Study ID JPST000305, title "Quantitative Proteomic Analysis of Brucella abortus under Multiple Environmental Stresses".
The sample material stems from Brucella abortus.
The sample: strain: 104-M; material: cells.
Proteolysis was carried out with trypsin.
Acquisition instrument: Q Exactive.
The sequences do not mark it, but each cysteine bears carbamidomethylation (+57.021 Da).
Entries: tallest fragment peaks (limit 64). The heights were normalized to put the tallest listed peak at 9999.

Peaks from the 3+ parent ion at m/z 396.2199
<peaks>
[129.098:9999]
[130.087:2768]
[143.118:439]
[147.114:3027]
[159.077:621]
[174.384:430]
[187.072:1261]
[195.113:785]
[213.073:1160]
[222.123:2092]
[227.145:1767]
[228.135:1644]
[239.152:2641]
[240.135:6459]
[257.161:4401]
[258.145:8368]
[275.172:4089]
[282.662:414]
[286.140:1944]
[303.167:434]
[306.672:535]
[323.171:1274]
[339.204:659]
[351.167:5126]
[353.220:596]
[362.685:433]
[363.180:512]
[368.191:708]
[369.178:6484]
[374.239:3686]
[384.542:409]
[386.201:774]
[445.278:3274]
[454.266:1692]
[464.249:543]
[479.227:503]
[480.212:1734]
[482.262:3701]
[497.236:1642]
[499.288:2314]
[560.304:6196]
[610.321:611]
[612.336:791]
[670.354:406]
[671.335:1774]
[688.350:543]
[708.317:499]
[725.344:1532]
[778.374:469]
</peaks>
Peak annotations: 130.09 -> y1-NH3; 147.11 -> y1; 159.08 -> int(DA-CO); 187.07 -> int(DA); 228.14 -> int(VQ); 239.15 -> b2-H2O; 240.14 -> b2-NH3; 257.16 -> b2; 258.15 -> y2-NH3; 275.17 -> y2; 286.14 -> int(DAV); 362.69 -> b6-H2O++; 363.18 -> b6-NH3++; 368.19 -> b3-H2O; 369.18 -> b3-NH3; 374.24 -> y3; 386.20 -> b3; 445.28 -> y4; 482.26 -> b4-NH3; 499.29 -> b4; 560.30 -> y5; 610.32 -> b5-NH3; 670.35 -> y6-H2O; 671.34 -> y6-NH3; 725.34 -> b6-NH3
Candidates, best first:
1. QKELQDAVQK	high, 99%
Modifications: none; Molecular formula: C50H87N15O18; Calculated monoisotopic mass: 1185.6354 Da; Precursor error: +2.1 ppm; Explained intensity: 67%; Bonds covered: 8 of 9; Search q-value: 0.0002; Protein's organism: Brucella abortus; Measured neutral mass: 1185.638 Da; Stretches of unproven order: Q1-K2